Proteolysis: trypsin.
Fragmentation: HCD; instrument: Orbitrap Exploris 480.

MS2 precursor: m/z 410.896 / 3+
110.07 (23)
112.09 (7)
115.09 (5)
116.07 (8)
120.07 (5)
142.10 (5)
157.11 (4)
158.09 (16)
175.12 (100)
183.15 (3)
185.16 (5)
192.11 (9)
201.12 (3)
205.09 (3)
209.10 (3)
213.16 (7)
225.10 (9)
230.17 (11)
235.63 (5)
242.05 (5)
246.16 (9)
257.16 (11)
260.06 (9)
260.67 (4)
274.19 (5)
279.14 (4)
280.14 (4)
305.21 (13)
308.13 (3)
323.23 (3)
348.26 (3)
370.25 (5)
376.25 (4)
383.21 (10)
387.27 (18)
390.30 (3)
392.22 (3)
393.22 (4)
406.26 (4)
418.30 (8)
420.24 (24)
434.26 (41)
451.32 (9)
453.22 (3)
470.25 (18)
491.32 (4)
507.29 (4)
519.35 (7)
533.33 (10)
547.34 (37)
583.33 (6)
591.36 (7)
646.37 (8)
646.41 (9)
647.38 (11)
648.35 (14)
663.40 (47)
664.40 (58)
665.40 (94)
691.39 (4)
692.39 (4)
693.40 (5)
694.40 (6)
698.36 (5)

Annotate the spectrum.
[(110.07, "imm. H"), (112.09, "imm. R-NH3"), (157.11, "y1-H2O"), (158.09, "y1-NH3"), (175.12, "y1"), (192.11, "y3 2+"), (235.63, "y4 2+"), (246.16, "y2"), (305.21, "tag ion"), (383.21, "y3"), (420.24, "b1"), (453.22, "y4-NH3"), (470.25, "y4"), (533.33, "b2"), (583.33, "y5"), (648.35, "b3"), (698.36, "y6")]

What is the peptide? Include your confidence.
[TMTpro]-DLDLSHAR
Chance of being right: 99%

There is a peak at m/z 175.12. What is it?
The peak at m/z 175.12 comes from y1, that is, the last residue (R), charge 1+.

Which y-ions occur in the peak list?
y1, y2, y3, y4, y5 and y6.

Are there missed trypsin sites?
It has none.

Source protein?
Reelin (RELN, P78509), residues 2217 to 2224.